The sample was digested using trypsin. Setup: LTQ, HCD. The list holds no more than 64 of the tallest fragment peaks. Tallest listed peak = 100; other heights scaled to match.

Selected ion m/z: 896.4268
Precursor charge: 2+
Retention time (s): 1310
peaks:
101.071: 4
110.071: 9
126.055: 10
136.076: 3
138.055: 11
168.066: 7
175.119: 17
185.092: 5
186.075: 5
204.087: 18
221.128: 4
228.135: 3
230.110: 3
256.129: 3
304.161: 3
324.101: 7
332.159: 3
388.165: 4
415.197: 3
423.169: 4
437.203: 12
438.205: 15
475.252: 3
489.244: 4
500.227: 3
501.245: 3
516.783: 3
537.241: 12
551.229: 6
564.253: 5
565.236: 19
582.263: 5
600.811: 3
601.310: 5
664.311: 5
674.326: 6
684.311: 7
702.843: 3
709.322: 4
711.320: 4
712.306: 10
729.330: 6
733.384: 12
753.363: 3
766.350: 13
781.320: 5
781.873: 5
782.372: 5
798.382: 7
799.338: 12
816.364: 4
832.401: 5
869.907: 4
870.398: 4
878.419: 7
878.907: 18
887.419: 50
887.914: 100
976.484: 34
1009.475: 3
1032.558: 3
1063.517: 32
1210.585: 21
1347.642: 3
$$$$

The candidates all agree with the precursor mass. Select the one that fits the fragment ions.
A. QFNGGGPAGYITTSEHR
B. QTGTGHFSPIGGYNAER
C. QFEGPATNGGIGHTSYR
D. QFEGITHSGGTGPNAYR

Candidate B, QTGTGHFSPIGGYNAER.

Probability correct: 0.99
Marked peaks: {"101.071": "a1", "110.071": "H immonium", "136.076": "Y immonium", "175.119": "y1", "185.092": "int SP", "228.135": "int IGG", "230.110": "b2", "304.161": "y2", "332.159": "int FSP", "489.244": "y4", "564.253": "b6-H2O", "565.236": "b6-NH3", "582.263": "b6", "674.326": "y12++", "702.843": "y13++", "709.322": "y6", "711.320": "b7-H2O", "712.306": "b7-NH3", "729.330": "b7", "753.363": "y14++", "766.350": "y7", "781.873": "y15++", "782.372": "y15++ iso1", "799.338": "b8-NH3", "816.364": "b8", "832.401": "y16++", "887.419": "precursor-H2O++", "887.914": "precursor-NH3++", "976.484": "y9", "1009.475": "b10-NH3", "1063.517": "y10", "1210.585": "y11", "1347.642": "y12"}